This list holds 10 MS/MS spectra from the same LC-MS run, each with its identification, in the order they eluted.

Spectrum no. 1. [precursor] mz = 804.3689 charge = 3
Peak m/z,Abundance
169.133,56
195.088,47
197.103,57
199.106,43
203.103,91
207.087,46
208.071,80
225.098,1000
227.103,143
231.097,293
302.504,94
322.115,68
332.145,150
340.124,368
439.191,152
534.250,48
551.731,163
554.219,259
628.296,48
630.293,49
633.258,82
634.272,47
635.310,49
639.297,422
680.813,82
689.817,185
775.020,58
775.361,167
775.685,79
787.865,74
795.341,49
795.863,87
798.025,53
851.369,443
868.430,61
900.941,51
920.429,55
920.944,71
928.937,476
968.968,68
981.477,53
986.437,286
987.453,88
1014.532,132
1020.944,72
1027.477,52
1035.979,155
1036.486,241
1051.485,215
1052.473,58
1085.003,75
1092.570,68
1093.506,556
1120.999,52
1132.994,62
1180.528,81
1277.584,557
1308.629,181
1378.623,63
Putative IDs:
* SHDVDGPQHEYMTGDRFYKK via the M+1 peak, 90%
Calculated mass: 2409.0808 Da
Protein match: Uncharacterized protein (A0A7M7TCF4)
Location: 580-599
Order not shown by the fragments: G6-Q8, H9-E10, T13-K20
Fragment ions:
- b2, 225.098
- y18++, 1093.506
- y15++, 928.937
- b3, 340.124
- y16++, 986.437
- b5, 554.219
- y17++ iso1, 1036.486
- y10, 1308.629
- b10++, 551.731
- y17++, 1035.979
- b4, 439.191
- y8, 1014.532
- b11++, 633.258
- y12++, 787.865
- b3-H2O, 322.115
- y19+++, 775.020
- a2, 197.103
- y15-NH3++, 920.429
- precursor-H2O+++, 798.025
- y17-NH3++, 1027.477
- b2-H2O, 207.087

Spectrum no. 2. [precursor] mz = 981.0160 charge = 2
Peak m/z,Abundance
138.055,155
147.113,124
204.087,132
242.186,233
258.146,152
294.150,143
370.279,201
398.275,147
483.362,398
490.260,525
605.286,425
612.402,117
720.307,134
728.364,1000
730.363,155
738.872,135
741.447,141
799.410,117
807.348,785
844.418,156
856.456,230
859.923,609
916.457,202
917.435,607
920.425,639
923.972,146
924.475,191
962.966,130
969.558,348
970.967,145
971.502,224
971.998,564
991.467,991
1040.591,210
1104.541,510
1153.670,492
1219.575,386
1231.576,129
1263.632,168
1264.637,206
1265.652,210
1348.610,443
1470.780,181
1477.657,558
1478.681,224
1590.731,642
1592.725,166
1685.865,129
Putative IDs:
* IKKLEEDIALSDDTNQK via the M+1 peak, 99%
Calculated mass: 1959.0161 Da
Order not shown by the fragments: T14-N15
Fragment ions:
- y9, 991.467
- y7, 807.348
- y14, 1590.731
- y8, 920.425
- y15++, 859.923
- precursor-NH3++, 971.998
- y13, 1477.657
- y4, 490.260
- y10, 1104.541
- b10, 1153.670
- y12, 1348.610
- y5, 605.286
- b4, 483.362
- y11, 1219.575
- b8, 969.558
- b2, 242.186
- precursor-H2O++, 971.502
- b9, 1040.591
- b3, 370.279
- y16++ iso1, 924.475
- b13, 1470.780
- y2-NH3, 258.146
- y16++, 923.972
- b6, 741.447
- y6, 720.307
- b15, 1685.865
- y1, 147.113
- b5, 612.402

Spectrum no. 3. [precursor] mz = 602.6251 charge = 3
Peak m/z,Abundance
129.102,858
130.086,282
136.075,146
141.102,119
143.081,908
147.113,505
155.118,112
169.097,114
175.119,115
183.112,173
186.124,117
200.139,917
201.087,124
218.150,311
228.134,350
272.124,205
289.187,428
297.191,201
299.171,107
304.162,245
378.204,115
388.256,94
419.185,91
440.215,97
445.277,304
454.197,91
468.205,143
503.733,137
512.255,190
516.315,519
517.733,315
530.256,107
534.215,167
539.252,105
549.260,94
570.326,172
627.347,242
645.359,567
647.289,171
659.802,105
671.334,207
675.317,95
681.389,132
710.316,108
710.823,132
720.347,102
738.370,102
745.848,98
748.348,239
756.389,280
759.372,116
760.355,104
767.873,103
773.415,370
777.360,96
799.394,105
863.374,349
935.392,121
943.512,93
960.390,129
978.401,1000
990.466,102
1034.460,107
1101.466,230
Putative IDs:
* AAEPAKIEAVQEAGVAAK plus an iron(III) ion in place of three protons (+52.911 Da), site not determined, 90%
Protein match: Uncharacterized protein (A0A7M7IMA8)
Location: 329-346
Fragment ions:
- y2-H2O, 200.139
- b2, 143.081
- y1-H2O, 129.102
- y7, 645.359
- y6, 516.315
- y1, 147.113
- y3, 289.187
- y8, 773.415
- internal VQ, 228.134
- y2, 218.150
- y5, 445.277
- y1-NH3, 130.086
- y8-NH3, 756.389
- y7-H2O, 627.347
- b3, 272.124
- internal PAK, 297.191
- y15+++, 512.255
- b7, 681.389
- internal AE, 201.087
- internal PA-CO, 141.102
- y8-H2O++, 378.204
- internal PA, 169.097
- internal AVQ, 299.171
- y15++, 767.873
- b5, 440.215
- y13-NH3++, 675.317
- y4, 388.256
- y10, 943.512

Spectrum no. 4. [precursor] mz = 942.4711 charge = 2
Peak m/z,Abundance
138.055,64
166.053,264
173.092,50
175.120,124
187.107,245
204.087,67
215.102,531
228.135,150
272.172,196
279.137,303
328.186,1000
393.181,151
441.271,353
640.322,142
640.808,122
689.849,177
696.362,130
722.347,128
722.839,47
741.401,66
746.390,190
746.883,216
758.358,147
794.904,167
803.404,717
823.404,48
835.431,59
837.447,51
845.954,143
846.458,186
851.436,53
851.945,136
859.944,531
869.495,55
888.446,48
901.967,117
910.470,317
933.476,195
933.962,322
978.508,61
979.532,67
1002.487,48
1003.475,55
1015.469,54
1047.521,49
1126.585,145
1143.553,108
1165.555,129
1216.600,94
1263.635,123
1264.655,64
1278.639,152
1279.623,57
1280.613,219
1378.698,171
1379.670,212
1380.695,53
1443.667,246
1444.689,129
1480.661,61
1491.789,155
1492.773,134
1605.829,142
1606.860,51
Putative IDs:
* DVLIYHKQEHDLNIM[Oxidation], 99%
Calculated mass: 1882.9247 Da
Protein match: Uncharacterized protein (100118565, A0A7M6UW47)
Location: 668-682
Order not shown by the fragments: D1-V2, Q8-E9
Fragment ions:
- b3, 328.186
- b13++, 803.404
- b2, 215.102
- b14++, 859.944
- b4, 441.271
- precursor-NH3++, 933.962
- precursor-CH4SO++, 910.470
- y2, 279.137
- y1, 166.053
- y11, 1443.667
- a2, 187.107
- y10, 1280.613
- y11-CH4SO, 1379.670
- precursor-H2O++, 933.476
- b12++, 746.390
- b11++, 689.849
- b11, 1378.698
- b13-NH3++, 794.904
- y3, 393.181
- internal LN, 228.135
- y6, 758.358
- b9, 1126.585
- b13, 1605.829
- y11++, 722.347
- b10, 1263.635
- y10++, 640.808
- y9, 1143.553
- b8-H2O, 979.532
- b6, 741.401
- y13++, 835.431
- b7, 869.495
- y8, 1015.469
- b14-NH3++, 851.436
- y7-CH4SO, 823.404

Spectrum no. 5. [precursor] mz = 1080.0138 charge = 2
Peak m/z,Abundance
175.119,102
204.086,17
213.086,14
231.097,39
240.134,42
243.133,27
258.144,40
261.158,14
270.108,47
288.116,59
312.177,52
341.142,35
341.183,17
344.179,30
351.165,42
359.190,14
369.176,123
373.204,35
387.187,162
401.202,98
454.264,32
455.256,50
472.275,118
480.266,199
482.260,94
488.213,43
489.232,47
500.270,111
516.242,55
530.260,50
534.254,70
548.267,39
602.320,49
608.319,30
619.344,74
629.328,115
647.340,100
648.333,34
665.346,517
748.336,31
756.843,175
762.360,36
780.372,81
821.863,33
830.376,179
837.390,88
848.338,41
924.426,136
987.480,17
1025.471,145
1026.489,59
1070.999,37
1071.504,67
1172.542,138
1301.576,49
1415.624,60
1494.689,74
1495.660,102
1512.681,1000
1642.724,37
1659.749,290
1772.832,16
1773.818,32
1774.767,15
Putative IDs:
* VGTEIFPNEFTSGN[Deamidated]GQPAHR, 99%
Calculated mass: 2158.0079 Da
Protein match: Beta-ureidopropionase (100114526, A0A7M7G229)
Location: 293-312
Order not shown by the fragments: V1-T3, P17-A18
Fragment ions:
- y14, 1512.681
- y6, 665.346
- y15, 1659.749
- y4, 480.266
- y15++, 830.376
- y14++, 756.843
- b4, 387.187
- y10, 1025.471
- y11, 1172.542
- y9, 924.426
- b4-H2O, 369.176
- a5, 472.275
- b6-H2O, 629.328
- b5, 500.270
- y1, 175.119
- y14-NH3, 1495.660
- b6, 647.340
- internal GTEI, 401.202
- b5-H2O, 482.260
- y8, 837.390
- y7, 780.372
- a6, 619.344
- precursor-NH3++, 1071.504
- y13, 1415.624
- internal GTE, 288.116
- y2, 312.177
- y12, 1301.576
- internal GTE-H2O, 270.108
- internal FPNE, 488.213
- b3-H2O, 240.134
- b3, 258.144
- internal TE, 231.097
- y15-NH3, 1642.724
- precursor-H2O++, 1070.999
- internal PNE, 341.142
- y15-NH3++, 821.863
- y14-NH3++, 748.336
- y5, 608.319
- internal TEI, 344.179
- internal EI, 243.133
- b9, 987.480
- y16, 1772.832
- internal TE-H2O, 213.086
- a4, 359.190
- internal IF, 261.158

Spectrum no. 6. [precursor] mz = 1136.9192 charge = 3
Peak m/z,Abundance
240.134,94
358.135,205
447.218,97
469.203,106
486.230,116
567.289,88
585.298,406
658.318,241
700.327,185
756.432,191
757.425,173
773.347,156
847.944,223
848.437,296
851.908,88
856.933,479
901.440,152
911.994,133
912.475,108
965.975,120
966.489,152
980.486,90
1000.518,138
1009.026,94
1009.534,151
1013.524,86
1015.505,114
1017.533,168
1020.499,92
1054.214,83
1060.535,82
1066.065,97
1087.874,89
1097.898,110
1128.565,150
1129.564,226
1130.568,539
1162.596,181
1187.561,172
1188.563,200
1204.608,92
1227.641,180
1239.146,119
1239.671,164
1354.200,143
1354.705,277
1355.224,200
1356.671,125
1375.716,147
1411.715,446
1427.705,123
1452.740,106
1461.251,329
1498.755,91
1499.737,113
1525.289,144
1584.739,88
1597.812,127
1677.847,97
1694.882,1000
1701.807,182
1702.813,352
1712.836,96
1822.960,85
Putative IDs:
* DNQKVDTEFSILGHKPVAANLEVKDYNSFK via the M+2 peak, 99%
Calculated mass: 3405.7205 Da
Protein match: Apolipophorins (100120378, A0A7M7G5E8)
Location: 2353-2382
Order not shown by the fragments: N2-Q3, T7-E8, F9-L12, G13-H14, N20-L21, Y26-K30
Fragment ions:
- y15, 1694.882
- precursor-NH3+++, 1130.568
- b15++, 856.933
- y25++, 1411.715
- b5, 585.298
- y26++, 1461.251
- b15-NH3++, 848.437
- y24++ iso1, 1354.705
- y5, 658.318
- y9, 1129.564
- y15++, 847.944
- b3, 358.135
- b6, 700.327
- b19-NH3++, 1017.533
- y6, 773.347
- y7, 901.440
- y18++ iso1, 1009.534
- y27++, 1525.289
- y24++, 1354.200
- y8, 1000.518
- y16++, 911.994
- y14, 1597.812
- y11, 1356.671
- y12, 1427.705
- y22++, 1239.146
- b4, 486.230
- y29+++, 1097.898
- y26-NH3++, 1452.740
- b4-NH3, 469.203
- y15-NH3, 1677.847
- b15, 1712.836
- y18++, 1009.026
- y13, 1498.755
- b5-H2O, 567.289
- b14, 1584.739
- y16, 1822.960

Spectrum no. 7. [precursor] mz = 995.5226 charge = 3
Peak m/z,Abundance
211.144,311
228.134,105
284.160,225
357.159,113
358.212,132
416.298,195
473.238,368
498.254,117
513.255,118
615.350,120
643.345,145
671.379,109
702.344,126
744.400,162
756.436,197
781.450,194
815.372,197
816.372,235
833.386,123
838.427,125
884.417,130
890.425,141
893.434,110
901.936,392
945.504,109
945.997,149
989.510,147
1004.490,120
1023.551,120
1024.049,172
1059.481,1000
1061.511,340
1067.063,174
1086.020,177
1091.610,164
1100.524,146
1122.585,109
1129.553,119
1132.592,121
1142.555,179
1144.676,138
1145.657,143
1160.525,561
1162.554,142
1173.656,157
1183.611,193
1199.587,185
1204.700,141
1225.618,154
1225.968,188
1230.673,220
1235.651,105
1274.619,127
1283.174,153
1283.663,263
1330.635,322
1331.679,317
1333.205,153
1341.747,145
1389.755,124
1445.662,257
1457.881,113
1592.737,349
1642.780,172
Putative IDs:
* RC[Carbamidomethyl]PVPLDFDVSNELHLDYIIAAANLK via the M+1 peak, 90%
Calculated mass: 2982.5273 Da
Protein match: E1 ubiquitin-activating enzyme (A0A7M7T829)
Location: 743-768
Order not shown by the fragments: R1-V4, P5-D7, F8-D9, S11-L14, I20-K26
Fragment ions:
- b10, 1199.587
- b19++, 1142.555
- b18++, 1086.020
- b14, 1642.780
- y10, 1091.610
- b21-H2O++, 1225.618
- precursor-NH3+++, 989.510
- b9, 1100.524
- y12, 1341.747
- b15++, 890.425
- y11, 1204.700
- b7, 838.427
- b17++, 1004.490
- b4, 513.255
- y12++, 671.379

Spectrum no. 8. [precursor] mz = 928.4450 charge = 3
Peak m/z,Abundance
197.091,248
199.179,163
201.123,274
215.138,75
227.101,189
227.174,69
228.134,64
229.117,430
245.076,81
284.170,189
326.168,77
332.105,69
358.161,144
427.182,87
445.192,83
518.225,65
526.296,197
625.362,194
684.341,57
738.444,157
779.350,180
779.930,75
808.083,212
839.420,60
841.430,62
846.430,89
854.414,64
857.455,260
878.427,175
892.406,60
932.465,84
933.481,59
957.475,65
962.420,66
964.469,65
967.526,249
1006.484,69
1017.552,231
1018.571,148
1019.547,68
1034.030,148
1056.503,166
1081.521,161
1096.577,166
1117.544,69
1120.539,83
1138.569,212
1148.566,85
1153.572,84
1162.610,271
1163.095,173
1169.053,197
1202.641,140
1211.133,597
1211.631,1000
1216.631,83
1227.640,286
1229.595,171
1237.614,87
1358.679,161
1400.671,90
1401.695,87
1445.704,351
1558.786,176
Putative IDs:
* IDESPEYQNFLSMMETQIVELHK via the M+2 peak, 98%
Calculated mass: 2780.3037 Da
Protein match: T-complex protein 11-like protein 1 (A0A7M7LQU4)
Location: 398-420
Order not shown by the fragments: I1-D2, E6-Q8, N9-F10, M14-Q17, E20-L21, H22-K23
Fragment ions:
- b2, 229.117
- y12, 1445.704
- y10, 1227.640
- a2, 201.123
- y4, 526.296
- y19++, 1169.053
- y5, 625.362
- y2, 284.170
- y13, 1558.786
- y11, 1358.679
- y6, 738.444
- b3, 358.161
- b4-H2O, 427.182
- y18++, 1120.539
- b4, 445.192
- internal DES, 332.105
- b8, 962.420
- internal PEYQ, 518.225

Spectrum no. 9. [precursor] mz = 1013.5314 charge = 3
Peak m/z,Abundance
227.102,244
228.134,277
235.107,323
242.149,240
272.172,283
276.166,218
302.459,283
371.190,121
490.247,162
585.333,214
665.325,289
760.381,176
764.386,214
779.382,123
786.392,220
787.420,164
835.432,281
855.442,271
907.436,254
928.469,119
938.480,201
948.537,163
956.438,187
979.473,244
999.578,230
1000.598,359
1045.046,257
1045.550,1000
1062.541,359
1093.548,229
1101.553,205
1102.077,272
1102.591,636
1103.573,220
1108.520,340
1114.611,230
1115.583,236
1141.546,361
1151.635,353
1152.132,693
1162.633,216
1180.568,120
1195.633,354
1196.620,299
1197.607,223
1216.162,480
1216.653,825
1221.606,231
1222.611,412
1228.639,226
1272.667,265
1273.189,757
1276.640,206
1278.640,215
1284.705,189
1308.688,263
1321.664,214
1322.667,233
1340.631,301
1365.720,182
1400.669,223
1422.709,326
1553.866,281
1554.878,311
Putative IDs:
* LSLELGGNAPYIVFDTADVNLAVTGAMASK via the M+1 peak, 85%
Calculated mass: 3036.5478 Da
Protein match: Aldehyde dehydrogenase domain-containing protein (100117954, A0A7M7TBB3)
Location: 272-301
Order not shown by the fragments: L1-A9, P10-Y11, V13-A17, D18-V19, N20-L21, T24-K30
Fragment ions:
- y11, 1062.541
- y7, 665.325
- y9, 835.432
- b9, 855.442
- b11, 1115.583
- b12, 1228.639
- y8, 764.386
- y13, 1276.640

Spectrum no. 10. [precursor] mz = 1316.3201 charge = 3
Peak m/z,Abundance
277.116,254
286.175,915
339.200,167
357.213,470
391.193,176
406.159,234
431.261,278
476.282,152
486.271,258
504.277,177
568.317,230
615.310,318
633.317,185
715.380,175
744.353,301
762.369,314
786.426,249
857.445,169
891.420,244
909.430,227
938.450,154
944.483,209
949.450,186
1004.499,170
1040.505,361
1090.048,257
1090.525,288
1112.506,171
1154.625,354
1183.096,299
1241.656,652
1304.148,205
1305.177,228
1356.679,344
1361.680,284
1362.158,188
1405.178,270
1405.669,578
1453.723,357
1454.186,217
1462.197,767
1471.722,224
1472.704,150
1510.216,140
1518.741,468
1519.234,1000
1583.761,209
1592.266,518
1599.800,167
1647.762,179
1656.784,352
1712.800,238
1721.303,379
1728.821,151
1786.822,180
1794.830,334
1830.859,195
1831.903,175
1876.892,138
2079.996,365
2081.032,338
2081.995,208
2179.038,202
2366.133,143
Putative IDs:
* TLAAFEEFLNSDEISVVGFFEKDDSPLSAAFHNVAK via the M+2 peak, 99%
Calculated mass: 3943.9156 Da
Protein match: Protein disulfide-isomerase (A0A7M7G183)
Location: 141-176
Order not shown by the fragments: T1-A3, E13-I14, S15-V16, G18-F19, P26-L27, N33-K36
Fragment ions:
- y28++ iso1, 1519.234
- b3, 286.175
- y27++, 1462.197
- y12, 1241.656
- y26++ iso1, 1405.669
- y29++, 1592.266
- b4, 357.213
- y28++, 1518.741
- y31++, 1721.303
- y19, 2079.996
- y19++, 1040.505
- y14-H2O, 1453.723
- y11, 1154.625
- y30++, 1656.784
- y13, 1356.679
- y32++, 1794.830
- b6-H2O, 615.310
- b7, 762.369
- b7-H2O, 744.353
- y22++, 1183.096
- y25++, 1361.680
- y4, 431.261
- y26++, 1405.178
- b5-H2O, 486.271
- y20++, 1090.048
- internal FE, 277.116
- y7, 786.426
- b8-H2O, 891.420
- y31-NH3++, 1712.800
- internal FEE, 406.159
- y5, 568.317
- b8, 909.430
- y14, 1471.722
- y9, 944.483
- y29-NH3++, 1583.761
- y24++, 1304.148
- y20, 2179.038
- b6, 633.317
- y30-H2O++, 1647.762
- b5, 504.277
- y6, 715.380
- b9-H2O, 1004.499
- y8, 857.445
- y15, 1599.800
- b4-H2O, 339.200
- y17++, 938.450
- a5, 476.282
- y16, 1728.821
- y28-NH3++, 1510.216

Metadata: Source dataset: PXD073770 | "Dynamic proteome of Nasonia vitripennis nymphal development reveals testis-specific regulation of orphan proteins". Species of origin: Nasonia vitripennis. Proteins were cut into peptides with trypsin. Measurements were performed with Q Exactive HF as the instrument.